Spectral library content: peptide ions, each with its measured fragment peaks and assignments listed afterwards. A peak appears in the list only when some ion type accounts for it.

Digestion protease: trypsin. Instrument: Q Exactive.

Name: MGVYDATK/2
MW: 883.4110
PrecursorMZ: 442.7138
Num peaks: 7
189.070 435 b2
248.162 176 y2
319.200 339 y3
434.232 91 y4
597.289 494 y5
696.354 143 y6
753.381 999 y7
Est. probability: 0.99